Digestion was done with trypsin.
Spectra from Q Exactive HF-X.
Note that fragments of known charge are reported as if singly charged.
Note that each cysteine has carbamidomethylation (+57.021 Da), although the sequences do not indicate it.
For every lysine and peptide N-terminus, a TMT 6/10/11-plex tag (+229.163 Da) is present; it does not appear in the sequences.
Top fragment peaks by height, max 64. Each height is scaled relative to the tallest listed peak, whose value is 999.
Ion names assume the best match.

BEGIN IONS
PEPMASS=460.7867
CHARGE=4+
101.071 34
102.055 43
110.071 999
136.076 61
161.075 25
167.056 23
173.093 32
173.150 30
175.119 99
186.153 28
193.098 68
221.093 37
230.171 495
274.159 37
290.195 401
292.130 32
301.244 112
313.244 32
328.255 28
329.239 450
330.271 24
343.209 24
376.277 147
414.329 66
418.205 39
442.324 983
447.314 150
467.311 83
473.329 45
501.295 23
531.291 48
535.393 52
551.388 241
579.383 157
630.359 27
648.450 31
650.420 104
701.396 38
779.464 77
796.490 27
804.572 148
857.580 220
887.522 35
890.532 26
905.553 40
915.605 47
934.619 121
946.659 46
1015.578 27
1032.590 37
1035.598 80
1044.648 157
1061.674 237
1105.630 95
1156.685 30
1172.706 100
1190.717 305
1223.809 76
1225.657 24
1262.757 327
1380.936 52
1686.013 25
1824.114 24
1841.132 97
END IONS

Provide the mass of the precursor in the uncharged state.
First m/z − 1.00728, then × 4: 1839.118 Da.

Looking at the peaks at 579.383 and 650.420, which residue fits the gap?
The residue matching the gap of 71.037 is alanine (A), residue mass 71.037.

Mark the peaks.
376.277 [y1], 447.314 [y2], 804.572 [y3], 467.311 [y4++], 1061.674 [y5], 1190.717 [y6], 329.239 [b1], 442.324 [b2], 579.383 [b3], 290.195 [b3++], 650.420 [b4], 779.464 [b5], 915.605 [y4-H2O], 1044.648 [y5-NH3], 1172.706 [y6-H2O], 301.244 [a1], 414.329 [a2], 551.388 [a3], 101.071 [immonium Q], 102.055 [immonium E], 110.071 [immonium H], 230.171 [cleaved tag]

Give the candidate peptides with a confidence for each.
VLHAEQEKAK (0.99)